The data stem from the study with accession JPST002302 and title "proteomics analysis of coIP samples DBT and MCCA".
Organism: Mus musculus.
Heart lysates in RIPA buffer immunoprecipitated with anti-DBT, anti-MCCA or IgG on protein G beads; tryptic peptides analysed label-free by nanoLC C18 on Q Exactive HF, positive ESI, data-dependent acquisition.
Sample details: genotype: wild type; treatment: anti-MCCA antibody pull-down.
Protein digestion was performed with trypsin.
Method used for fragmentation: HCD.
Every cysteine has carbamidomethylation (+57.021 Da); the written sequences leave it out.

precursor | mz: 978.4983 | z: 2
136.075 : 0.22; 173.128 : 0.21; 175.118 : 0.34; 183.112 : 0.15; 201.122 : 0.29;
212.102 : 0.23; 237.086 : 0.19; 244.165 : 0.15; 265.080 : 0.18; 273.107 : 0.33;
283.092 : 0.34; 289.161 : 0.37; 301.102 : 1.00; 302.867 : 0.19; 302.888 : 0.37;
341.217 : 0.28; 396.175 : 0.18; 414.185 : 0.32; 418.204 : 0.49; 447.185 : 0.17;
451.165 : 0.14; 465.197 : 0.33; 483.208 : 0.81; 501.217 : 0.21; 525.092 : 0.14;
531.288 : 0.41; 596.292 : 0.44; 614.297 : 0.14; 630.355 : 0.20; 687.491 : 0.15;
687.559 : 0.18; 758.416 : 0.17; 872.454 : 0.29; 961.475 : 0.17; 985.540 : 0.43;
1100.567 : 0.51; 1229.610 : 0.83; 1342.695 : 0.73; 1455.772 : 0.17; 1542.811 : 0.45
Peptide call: [Acetyl]-EEISLLEDLNQVIENR - fair
Fragment annotation:
136.075 : 0.22 = ?; 173.128 : 0.21 = IS-CO internal; 175.118 : 0.34 = y1; 183.112 : 0.15 = IS-H2O internal; 201.122 : 0.29 = IS internal;
212.102 : 0.23 = ?; 237.086 : 0.19 = ?; 244.165 : 0.15 = ?; 265.080 : 0.18 = ?; 273.107 : 0.33 = a2;
283.092 : 0.34 = b2-H2O; 289.161 : 0.37 = y2; 301.102 : 1.00 = b2; 302.867 : 0.19 = ?; 302.888 : 0.37 = ?;
341.217 : 0.28 = QVI internal; 396.175 : 0.18 = b3-H2O; 414.185 : 0.32 = b3; 418.204 : 0.49 = y3; 447.185 : 0.17 = ?;
451.165 : 0.14 = ?; 465.197 : 0.33 = ?; 483.208 : 0.81 = b4-H2O; 501.217 : 0.21 = b4; 525.092 : 0.14 = ?;
531.288 : 0.41 = y4; 596.292 : 0.44 = b5-H2O; 614.297 : 0.14 = b5; 630.355 : 0.20 = y5; 687.491 : 0.15 = ?;
687.559 : 0.18 = ?; 758.416 : 0.17 = y6; 872.454 : 0.29 = y7; 961.475 : 0.17 = ?; 985.540 : 0.43 = y8;
1100.567 : 0.51 = y9; 1229.610 : 0.83 = y10; 1342.695 : 0.73 = y11; 1455.772 : 0.17 = y12; 1542.811 : 0.45 = y13